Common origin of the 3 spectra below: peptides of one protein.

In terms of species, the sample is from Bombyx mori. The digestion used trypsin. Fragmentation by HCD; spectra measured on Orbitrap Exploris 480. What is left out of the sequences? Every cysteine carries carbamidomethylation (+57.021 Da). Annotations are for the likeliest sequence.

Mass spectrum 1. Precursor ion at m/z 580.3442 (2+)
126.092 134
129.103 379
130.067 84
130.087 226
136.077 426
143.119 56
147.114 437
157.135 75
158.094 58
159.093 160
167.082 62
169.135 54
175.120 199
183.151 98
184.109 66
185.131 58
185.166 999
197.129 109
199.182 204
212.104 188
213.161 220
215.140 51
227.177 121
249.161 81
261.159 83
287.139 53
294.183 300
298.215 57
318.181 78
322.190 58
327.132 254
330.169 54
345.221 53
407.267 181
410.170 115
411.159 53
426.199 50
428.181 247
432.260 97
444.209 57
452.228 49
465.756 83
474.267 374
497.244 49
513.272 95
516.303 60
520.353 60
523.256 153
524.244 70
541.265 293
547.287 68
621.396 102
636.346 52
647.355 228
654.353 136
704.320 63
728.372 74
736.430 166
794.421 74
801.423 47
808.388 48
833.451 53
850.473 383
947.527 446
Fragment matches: [(147.11, "y1 +K"), (294.18, "y2 +F"), (407.27, "y3 +I"), (520.35, "y4 +I"), (621.40, "y5 +T"), (736.43, "y6 +D"), (850.47, "y7 +N"), (947.53, "y8 +P"), (474.27, "y8(2+)"), (213.16, "b2 +IV"), (129.10, "y1-H2O"), (130.09, "y1-NH3"), (833.45, "y7-NH3"), (465.76, "y8-NH3(2+)"), (185.17, "a2"), (169.14, "internal VP-CO"), (184.11, "internal PN-CO"), (197.13, "internal VP"), (199.18, "internal II-CO"), (212.10, "internal PN"), (215.14, "internal TI"), (227.18, "internal II"), (327.13, "internal PND"), (330.17, "internal DTI"), (426.20, "internal VPND"), (428.18, "internal PNDT"), (444.21, "internal NDTI"), (541.27, "internal PNDTI"), (654.35, "internal PNDTII")]
Peptide matches:
1) IVPNDTIIFK - 0.99

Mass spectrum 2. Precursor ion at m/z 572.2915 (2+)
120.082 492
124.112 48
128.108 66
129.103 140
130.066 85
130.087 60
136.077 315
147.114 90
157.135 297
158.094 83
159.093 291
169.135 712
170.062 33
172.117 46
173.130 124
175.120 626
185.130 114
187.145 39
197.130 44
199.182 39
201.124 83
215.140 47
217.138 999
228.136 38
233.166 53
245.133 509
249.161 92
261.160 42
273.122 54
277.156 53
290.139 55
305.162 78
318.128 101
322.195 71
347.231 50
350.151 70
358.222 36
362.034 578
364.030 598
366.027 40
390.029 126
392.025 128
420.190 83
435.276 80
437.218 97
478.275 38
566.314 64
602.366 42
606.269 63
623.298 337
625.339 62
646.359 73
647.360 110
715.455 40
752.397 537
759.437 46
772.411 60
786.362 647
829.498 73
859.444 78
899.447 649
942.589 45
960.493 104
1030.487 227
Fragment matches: [(175.12, "y1 +R"), (437.22, "y3 +FD"), (623.30, "y4 +W"), (786.36, "y5 +Y"), (899.45, "y6 +I"), (1030.49, "y7 +M"), (245.13, "b2 +IM"), (358.22, "b3 +I"), (158.09, "y1-NH3"), (273.12, "y2-NH3"), (420.19, "y3-NH3"), (606.27, "y4-NH3"), (217.14, "a2"), (249.16, "internal IY-CO"), (277.16, "internal IY"), (350.15, "internal YW"), (120.08, "F immonium"), (136.08, "Y immonium"), (159.09, "W immonium")]
Peptide matches:
1) IMIYWFDR - 0.99

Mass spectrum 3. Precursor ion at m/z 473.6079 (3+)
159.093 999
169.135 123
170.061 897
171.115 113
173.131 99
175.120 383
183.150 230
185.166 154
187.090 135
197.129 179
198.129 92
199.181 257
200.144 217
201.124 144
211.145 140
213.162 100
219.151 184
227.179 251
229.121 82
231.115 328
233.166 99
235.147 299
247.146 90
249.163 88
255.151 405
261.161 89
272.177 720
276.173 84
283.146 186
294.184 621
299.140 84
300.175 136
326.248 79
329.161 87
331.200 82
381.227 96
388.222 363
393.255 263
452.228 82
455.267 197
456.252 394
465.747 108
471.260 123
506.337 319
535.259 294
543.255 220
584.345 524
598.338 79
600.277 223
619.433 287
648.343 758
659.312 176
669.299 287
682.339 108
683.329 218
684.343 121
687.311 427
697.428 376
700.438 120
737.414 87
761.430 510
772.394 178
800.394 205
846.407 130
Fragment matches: [(294.18, "y2 +FK"), (393.26, "y3 +V"), (197.13, "y3(2+)"), (506.34, "y4 +L"), (329.16, "b3 +GRD"), (543.26, "b5 +VD"), (600.28, "b6 +G"), (687.31, "b7 +S"), (800.39, "b8 +L"), (276.17, "y2-H2O"), (669.30, "b7-H2O"), (659.31, "a7")]
Peptide matches:
1) GRDVDGSLLLVFK - 0.99

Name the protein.
Motile sperm domain-containing protein 2 (A0A8R2DL51).

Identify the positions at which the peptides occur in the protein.
GRDVDGSLLLVFK (88-100), IMIYWFDR (117-124), IVPNDTIIFK (262-271).

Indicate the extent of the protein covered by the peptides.
covered=31; length=453 residues; coverage=7%